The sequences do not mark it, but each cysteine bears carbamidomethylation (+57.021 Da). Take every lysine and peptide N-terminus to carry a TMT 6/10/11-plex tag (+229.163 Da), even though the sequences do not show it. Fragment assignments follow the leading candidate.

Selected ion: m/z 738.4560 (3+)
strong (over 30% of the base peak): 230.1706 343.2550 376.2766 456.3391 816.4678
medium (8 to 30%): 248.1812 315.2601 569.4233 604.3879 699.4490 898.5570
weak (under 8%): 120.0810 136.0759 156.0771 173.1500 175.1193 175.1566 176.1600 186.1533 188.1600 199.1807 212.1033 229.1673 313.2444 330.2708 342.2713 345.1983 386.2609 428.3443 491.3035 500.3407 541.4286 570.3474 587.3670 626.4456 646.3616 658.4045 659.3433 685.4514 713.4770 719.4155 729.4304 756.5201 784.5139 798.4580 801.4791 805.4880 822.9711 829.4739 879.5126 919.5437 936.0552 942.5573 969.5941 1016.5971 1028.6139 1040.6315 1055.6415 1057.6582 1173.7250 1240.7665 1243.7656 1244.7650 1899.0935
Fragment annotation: 376.2766 y1 +K | 491.3035 y2 +D | 604.3879 y3 +L | 719.4155 y4 +D | 816.4678 y5 +P | 1173.7250 y6 +K | 587.3670 y6 2+ | 1244.7650 y7 +A | 658.4045 y8 2+ +A | 822.9711 y12 2+ | 879.5126 y13 2+ +I | 936.0552 y14 2+ +L | 343.2550 b1 +L | 456.3391 b2 +L | 569.4233 b3 +I | 626.4456 b4 +G | 713.4770 b5 +S | 784.5139 b6 +A | 898.5570 b7 +N | 969.5941 b8 +A | 1040.6315 b9 +A | 699.4490 b10 2+ +K | 805.4880 b12 2+ +PD | 919.5437 b14 2+ +LD | 798.4580 y5-H2O | 315.2601 a1 | 428.3443 a2 | 541.4286 a3 | 756.5201 a6 | 500.3407 internal-AAK | 570.3474 internal-KPD | 230.1706 intact tag
Sequence: LLIGSANAAKPDLDK
Assignment confidence: almost certain
Alternatives: none found
Chemical formula: C91[13C]12H176N21[15N]3O28
Error: +2.8 ppm
Cleavages seen: 14 of 14
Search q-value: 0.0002
Neutral mass: 2212.346 Da
Termini: one end was not made by the enzyme
Residues the ladder does not order: none

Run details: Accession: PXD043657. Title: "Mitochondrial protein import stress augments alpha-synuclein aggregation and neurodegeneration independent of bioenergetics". Biological source: Mus musculus. Recorded for this sample: material: spinal cord, Triton X-100 insoluble fraction; extract: 0.5% Triton X-100 insoluble fraction. Digestion protease: trypsin. The spectra were recorded on Orbitrap Fusion Lumos.